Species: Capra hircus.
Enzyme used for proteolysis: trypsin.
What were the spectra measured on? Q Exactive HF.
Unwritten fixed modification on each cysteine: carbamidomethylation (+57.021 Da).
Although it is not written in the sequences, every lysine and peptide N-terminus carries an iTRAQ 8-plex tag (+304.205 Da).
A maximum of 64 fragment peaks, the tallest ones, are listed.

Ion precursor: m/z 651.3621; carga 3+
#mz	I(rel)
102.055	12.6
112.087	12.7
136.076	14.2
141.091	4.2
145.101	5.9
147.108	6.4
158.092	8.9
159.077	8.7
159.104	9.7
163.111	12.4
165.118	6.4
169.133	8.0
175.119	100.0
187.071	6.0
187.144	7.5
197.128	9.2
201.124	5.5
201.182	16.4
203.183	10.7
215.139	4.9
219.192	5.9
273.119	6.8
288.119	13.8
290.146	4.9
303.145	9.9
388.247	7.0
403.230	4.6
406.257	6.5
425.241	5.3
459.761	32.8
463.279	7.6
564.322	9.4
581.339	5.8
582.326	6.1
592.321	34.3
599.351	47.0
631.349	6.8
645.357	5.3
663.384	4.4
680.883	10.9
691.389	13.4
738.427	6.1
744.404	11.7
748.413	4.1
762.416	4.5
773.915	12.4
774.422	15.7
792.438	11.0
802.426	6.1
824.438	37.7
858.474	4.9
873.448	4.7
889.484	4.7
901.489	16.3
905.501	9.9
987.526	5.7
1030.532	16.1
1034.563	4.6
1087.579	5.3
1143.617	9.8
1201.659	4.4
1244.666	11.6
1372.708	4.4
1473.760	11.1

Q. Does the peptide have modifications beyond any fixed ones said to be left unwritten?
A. No modification to report.

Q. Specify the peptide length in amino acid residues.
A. 14 residues in total.

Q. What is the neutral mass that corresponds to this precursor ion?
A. Applying (m/z − 1.00728) × 3 yields 1951.064 Da.

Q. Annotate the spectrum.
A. [(175.119, "y1"), (290.146, "y2"), (403.230, "y3"), (599.351, "y5"), (459.761, "y7(2+)"), (631.349, "y10(2+)"), (680.883, "y11(2+)"), (773.915, "y13(2+)"), (406.257, "b1"), (463.279, "b2"), (592.321, "b3"), (691.389, "b4"), (792.438, "b5"), (1034.563, "b7"), (889.484, "b13(2+)"), (158.092, "y1-NH3"), (273.119, "y2-NH3"), (581.339, "y5-H2O"), (582.326, "y5-NH3"), (738.427, "y6-NH3"), (901.489, "y7-NH3"), (1030.532, "y8-NH3"), (1143.617, "y9-NH3"), (1244.666, "y10-NH3"), (774.422, "b5-H2O"), (645.357, "p-H2O(3+)"), (159.077, "internal-GE-CO"), (169.133, "internal-PV-CO"), (187.071, "internal-GE"), (187.144, "internal-TL-CO"), (197.128, "internal-PV"), (201.124, "internal-VT"), (215.139, "internal-TL"), (425.241, "internal-PVID"), (102.055, "immonium E"), (112.087, "immonium R-NH3"), (136.076, "immonium Y")]

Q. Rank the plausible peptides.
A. TGEVTLEYRPVIDR
Match confidence: confident
Other possibilities: none